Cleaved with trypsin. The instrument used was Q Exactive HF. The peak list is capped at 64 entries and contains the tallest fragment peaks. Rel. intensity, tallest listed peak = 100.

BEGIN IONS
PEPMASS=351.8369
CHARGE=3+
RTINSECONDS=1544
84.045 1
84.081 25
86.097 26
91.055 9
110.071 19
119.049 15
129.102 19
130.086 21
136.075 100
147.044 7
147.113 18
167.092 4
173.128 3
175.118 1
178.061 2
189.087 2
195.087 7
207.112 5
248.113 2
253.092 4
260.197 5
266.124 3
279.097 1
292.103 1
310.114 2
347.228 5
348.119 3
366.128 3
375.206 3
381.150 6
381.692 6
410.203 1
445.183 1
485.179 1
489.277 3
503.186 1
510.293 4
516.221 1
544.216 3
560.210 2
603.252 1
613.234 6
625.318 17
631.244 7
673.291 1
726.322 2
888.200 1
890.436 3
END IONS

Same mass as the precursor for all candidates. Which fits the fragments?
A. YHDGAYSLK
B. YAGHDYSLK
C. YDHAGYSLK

The peptide is YAGHDYSLK (B).

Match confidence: 0.99
Fragment ions: 84.08 (immonium K-NH3); 86.10 (immonium L/I); 110.07 (immonium H); 129.10 (y1-H2O); 130.09 (y1-NH3); 136.08 (immonium Y); 147.11 (y1); 167.09 (GH-CO internal); 195.09 (GH internal); 207.11 (a2); 253.09 (HD internal); 260.20 (y2); 266.12 (AGH internal); 279.10 (DY internal); 310.11 (GHD internal); 347.23 (y3); 348.12 (DYS-H2O internal); 366.13 (DYS internal); 381.15 (AGHD internal); 381.69 (y6(2+)); 410.20 (y7(2+)); 503.19 (HDYS internal); 510.29 (y4); 516.22 (a5); 544.22 (b5); 625.32 (y5); 890.44 (y8)